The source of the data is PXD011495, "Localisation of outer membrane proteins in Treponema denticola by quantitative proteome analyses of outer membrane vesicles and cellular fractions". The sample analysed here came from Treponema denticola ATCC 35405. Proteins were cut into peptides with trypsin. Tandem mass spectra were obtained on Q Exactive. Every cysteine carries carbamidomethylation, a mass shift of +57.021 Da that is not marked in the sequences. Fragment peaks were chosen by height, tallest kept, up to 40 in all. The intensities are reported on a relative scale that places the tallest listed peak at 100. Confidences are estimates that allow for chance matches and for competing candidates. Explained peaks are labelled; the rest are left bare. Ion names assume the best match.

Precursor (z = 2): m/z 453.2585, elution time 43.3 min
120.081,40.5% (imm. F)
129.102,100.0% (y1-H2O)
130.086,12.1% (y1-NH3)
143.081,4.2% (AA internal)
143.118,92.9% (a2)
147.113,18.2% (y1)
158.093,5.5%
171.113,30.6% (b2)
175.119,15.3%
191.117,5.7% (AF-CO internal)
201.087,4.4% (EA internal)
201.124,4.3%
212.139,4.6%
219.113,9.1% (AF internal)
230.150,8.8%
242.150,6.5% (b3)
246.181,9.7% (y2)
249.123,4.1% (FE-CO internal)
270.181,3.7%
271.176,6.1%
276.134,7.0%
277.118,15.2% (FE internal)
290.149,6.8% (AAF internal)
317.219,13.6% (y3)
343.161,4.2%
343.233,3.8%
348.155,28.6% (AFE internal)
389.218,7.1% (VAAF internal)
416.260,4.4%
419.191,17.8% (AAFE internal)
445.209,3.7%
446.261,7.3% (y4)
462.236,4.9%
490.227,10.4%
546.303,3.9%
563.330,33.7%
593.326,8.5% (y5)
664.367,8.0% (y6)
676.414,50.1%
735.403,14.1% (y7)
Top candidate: AVAAFEAVK, 0.99
Modified residues: none | Chemical formula: C42H68N10O12 | Calculated monoisotopic mass: 904.5018 Da | Bond coverage: 7 of 8 | From protein: EF-hand domain-containing protein (TDE_2178, Q73KN9) | Observed mass: 904.502 Da